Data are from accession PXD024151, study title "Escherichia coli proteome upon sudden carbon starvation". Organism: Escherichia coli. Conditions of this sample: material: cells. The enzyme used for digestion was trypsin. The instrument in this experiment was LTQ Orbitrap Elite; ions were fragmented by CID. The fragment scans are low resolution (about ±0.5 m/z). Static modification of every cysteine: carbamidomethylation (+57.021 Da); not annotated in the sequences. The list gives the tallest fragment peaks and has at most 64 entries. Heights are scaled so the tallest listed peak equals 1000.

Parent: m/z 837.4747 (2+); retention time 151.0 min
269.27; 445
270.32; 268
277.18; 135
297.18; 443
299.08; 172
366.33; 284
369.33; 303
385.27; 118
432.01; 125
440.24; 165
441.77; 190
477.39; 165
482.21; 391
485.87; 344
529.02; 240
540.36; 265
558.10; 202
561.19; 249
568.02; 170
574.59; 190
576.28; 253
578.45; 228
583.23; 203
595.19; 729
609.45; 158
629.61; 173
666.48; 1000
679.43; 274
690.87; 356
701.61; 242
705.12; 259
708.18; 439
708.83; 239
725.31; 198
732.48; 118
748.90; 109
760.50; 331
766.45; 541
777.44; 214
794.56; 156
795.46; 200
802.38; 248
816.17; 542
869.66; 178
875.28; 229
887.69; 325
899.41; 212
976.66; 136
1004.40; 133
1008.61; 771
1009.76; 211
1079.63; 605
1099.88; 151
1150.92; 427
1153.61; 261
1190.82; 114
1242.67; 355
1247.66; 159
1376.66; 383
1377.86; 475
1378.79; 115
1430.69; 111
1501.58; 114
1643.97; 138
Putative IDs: {"[Gln->pyro-Glu]-QCPILAPQLEALLPK": "99%"}
Mods: cyclisation to pyroglutamate on the N-terminus; Elemental formula: C77H128N18O21S; Theoretical neutral mass: 1672.9222 Da; Error: +7.5 ppm; Cleavages seen: 6 of 14; Protein: 23S rRNA (uracil(1939)-C(5))-methyltransferase RlmD (rlmD, P55135); Taxon: Escherichia coli; Order not shown by the fragments: Q1-P3, P7-L9, E10-L13, P14-K15
Identified fragments: {"369.33": "b3", "482.21": "b4", "540.36": "y10++", "578.45": "b5-NH3", "595.19": "b5", "666.48": "b6", "1004.40": "b9", "1008.61": "y9", "1009.76": "y9 13C", "1079.63": "y10", "1430.69": "b13"}